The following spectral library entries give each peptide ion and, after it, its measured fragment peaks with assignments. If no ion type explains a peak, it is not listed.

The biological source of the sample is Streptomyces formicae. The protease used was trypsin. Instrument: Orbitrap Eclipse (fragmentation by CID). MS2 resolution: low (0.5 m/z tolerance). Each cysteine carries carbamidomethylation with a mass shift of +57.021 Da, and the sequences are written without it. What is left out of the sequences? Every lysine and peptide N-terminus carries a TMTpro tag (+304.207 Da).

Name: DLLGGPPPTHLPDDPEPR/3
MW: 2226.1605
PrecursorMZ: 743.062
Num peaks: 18
272.16 13 y2+
420.17 2 b1+
498.25 64 y4+
613.26 8 y5+
614.23 3 y5+ iso1
636.30 3 b10-H2O++
645.85 8 b10++
646.41 5 b3+
702.39 22 b11++
734.26 4 y13++
760.49 7 b5+
761.46 4 b5+ iso1
807.95 6 b13++
825.36 15 y7+
826.40 7 y7+ iso1
865.91 100 b14++
938.41 4 y8+
978.96 19 b16++
Confidence in the match: 99%

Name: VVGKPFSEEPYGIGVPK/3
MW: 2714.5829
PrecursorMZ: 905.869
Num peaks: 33
404.26 9 b1+
451.28 9 y1+
496.85 9 b4++
503.39 6 b2+
548.38 100 y2+
549.37 16 y2+ iso1
567.86 3 y8++
619.03 6 b6++
647.40 5 y3+
704.46 34 y4+
705.51 7 y4+ iso1
726.97 10 b8++
791.40 48 b9++
840.13 11 b10++
862.37 5 y13++
874.54 13 y6+
875.56 5 y6+ iso1
921.42 10 b11++
949.99 23 b12++
992.66 20 b4+
993.67 4 b4+ iso1
1006.55 41 b13++
1035.57 28 b14++
1037.58 3 y7+
1084.58 72 b15++
1107.07 8 y15++
1134.61 25 y8+
1135.66 11 y8+ iso1
1156.55 10 y16++
1452.84 3 b8+
1581.83 10 b9+
1582.95 6 b9+ iso1
1723.89 6 y13+
Confidence in the match: 99%

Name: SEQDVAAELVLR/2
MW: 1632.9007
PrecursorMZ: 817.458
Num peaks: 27
392.23 14 b1+
500.30 32 y4+
503.32 33 b2-H2O+
521.23 17 b2+
629.36 8 y5+
649.29 12 b3+
700.34 11 y6+
746.30 3 b4-H2O+
764.37 96 b4+
771.40 25 y7+
808.42 23 p-H2O++
835.35 5 a5+
870.56 100 y8+
871.50 13 y8+ iso1
934.46 17 b6+
985.61 16 y9+
1005.50 16 b7+
1113.54 37 y10+
1114.48 5 y10+ iso1
1134.50 53 b8+
1224.68 4 y11-H2O+
1242.64 29 y11+
1247.59 20 b9+
1329.66 16 b10-NH3+
1346.66 22 b10+
1459.75 23 b11+
1460.62 6 b11+ iso1
Confidence in the match: 99%